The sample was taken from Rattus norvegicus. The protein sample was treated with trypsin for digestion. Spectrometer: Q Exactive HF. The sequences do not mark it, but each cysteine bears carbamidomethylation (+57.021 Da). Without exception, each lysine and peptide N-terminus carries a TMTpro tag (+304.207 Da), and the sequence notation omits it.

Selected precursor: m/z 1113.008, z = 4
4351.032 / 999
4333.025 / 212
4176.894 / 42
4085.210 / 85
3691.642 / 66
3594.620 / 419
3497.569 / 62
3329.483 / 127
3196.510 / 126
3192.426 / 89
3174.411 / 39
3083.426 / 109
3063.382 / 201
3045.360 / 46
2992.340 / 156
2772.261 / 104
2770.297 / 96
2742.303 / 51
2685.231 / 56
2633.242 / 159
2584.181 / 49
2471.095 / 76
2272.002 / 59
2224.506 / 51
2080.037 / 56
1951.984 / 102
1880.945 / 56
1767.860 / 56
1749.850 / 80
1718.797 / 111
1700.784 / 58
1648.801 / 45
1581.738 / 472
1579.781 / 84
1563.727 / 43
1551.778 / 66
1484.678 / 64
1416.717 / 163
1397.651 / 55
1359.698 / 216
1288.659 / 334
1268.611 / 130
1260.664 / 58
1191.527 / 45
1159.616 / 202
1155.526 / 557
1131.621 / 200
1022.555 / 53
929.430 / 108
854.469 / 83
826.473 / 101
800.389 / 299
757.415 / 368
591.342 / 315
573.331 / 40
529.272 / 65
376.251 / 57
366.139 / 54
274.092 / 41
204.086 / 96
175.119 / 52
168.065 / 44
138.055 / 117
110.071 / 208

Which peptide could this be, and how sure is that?
ASQPS[+79.9663]PPAHEAGYSTLAQSYTSDHPSELPEEPSSPQER (99%)

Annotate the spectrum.
imm H: 110.071
y1+: 175.119
b1+: 376.251
y4+: 529.272
b3-H2O+: 573.331
b3+: 591.342
b5-H3PO4+: 757.415
y7+: 800.389
b6-H3PO4+: 854.469
y8+: 929.430
b8-H3PO4+: 1022.555
y10+: 1155.526
b9-H3PO4+: 1159.616
y21-H2O++: 1191.527
y11+: 1268.611
b10-H3PO4+: 1288.659
b11-H3PO4+: 1359.698
y12+: 1397.651
b12-H3PO4+: 1416.717
y13+: 1484.678
y14-H2O+: 1563.727
b13-H3PO4+: 1579.781
y14+: 1581.738
y15+: 1718.797
b15-H3PO4+: 1767.860
b16-H3PO4+: 1880.945
b17-H3PO4+: 1951.984
b18-H3PO4+: 2080.037
y20+: 2272.002
y22+: 2471.095
y23+: 2584.181
b23-H3PO4+: 2633.242
y24+: 2685.231
b24-H3PO4+: 2770.297
y25+: 2772.261
y27+: 2992.340
y28-H2O+: 3045.360
y28+: 3063.382
b27-H3PO4+: 3083.426
y29-H2O+: 3174.411
y29+: 3192.426
b28-H3PO4+: 3196.510
y30+: 3329.483
y32+: 3497.569
y33+: 3594.620
b37-H3PO4+: 4176.894

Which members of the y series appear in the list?
y1, y4, y7, y8, y10, y11, y12, y13, y14, y15, y20, y22, y23, y24, y25, y27, y28, y29, y30, y32 and y33.

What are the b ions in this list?
b1 and b3.

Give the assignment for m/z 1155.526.
The peak at m/z 1155.526 is y10+: the last 10 residues (PEEPSSPQER), charge 1+.

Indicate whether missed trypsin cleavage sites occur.
The peptide contains none.